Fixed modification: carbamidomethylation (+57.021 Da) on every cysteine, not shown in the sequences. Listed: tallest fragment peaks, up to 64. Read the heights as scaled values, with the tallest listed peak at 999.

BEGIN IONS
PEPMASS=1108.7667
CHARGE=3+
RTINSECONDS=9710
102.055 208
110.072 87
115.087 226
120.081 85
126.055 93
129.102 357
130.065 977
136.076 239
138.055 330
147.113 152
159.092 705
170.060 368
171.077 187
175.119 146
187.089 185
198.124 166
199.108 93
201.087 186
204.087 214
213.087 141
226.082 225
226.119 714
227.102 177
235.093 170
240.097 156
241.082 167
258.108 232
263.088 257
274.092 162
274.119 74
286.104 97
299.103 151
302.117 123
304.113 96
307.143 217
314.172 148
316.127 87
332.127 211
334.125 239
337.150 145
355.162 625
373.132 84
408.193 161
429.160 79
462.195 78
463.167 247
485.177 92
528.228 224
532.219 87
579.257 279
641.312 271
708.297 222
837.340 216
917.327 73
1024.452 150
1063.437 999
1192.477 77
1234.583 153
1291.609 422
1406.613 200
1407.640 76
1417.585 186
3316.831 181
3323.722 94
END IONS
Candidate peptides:
1. STDWEDDGWGAWEENEPQEPEEEGNTCK 90%
Modifications: only the fixed ones
Precursor error: +1.1 ppm
Cleavages seen: 10 of 27
Neutral mass: 3323.278 Da
Stretches of unproven order: S1-D3, W4-E16, P17-Q18, P20-E21, G24-N25
Peak assignments: 102.055: immonium E | 129.102: y1-H2O | 147.113: y1 | 159.092: immonium W | 171.077: b2-H2O | 286.104: b3-H2O | 304.113: b3 | 307.143: y2 | 337.150: int(EPQ-H2O) | 355.162: int(EPQ) | 373.132: int(EEN) | 408.193: y3 | 532.219: y9^2 | 579.257: y5 | 708.297: y6 | 837.340: y7 | 1063.437: y9 | 1192.477: y10 | 1417.585: y12

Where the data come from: Taxon: Homo sapiens. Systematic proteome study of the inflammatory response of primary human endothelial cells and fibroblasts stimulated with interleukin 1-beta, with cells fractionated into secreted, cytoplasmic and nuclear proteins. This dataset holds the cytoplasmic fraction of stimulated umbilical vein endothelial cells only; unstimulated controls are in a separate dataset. Sample conditions: strain: HUVEC (primary human umbilical vein endothelial cells); material: endothelial cells; treatment: interleukin 1-beta; extract: cytoplasmic fraction; method: Q Exactive, data-dependent acquisition, label-free. Peptides were generated by digestion with trypsin. The peptide ions were fragmented by HCD.